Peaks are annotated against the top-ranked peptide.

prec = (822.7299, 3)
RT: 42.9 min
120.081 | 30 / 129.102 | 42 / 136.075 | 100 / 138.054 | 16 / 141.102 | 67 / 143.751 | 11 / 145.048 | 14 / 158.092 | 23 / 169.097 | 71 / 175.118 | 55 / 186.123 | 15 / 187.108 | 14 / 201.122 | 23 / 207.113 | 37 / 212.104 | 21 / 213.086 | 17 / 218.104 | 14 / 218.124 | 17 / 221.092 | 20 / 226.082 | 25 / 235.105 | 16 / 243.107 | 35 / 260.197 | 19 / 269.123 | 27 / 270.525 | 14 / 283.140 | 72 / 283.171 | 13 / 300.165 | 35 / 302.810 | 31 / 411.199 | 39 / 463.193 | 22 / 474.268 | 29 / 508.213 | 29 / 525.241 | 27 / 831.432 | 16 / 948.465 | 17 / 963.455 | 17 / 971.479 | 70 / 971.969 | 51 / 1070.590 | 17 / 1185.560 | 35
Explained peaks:
- 175.118: y1
- 474.268: y4
- 971.479: y17 2+
- 169.097: b2
- 283.140: b3
- 411.199: b4
- 525.241: b5
- 158.092: y1-NH3
- 508.213: b5-NH3
- 141.102: a2
- 212.104: internal NP
- 243.107: internal NQ
- 269.123: internal NPG
- 120.081: imm. F
ID: PANQNPGNFANRPQEEVES[+27.9949]IAR
Confidence in the match: 40%
Alternative assignments: something unlisted (60%)
Observed mass: 2465.168 Da

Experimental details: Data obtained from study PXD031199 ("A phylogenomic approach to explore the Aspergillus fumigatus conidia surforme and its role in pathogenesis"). The sample: material: conidial surface peptides (trypsin shaving); medium: potato dextrose agar. Enzyme: trypsin. Instrument: Q Exactive HF.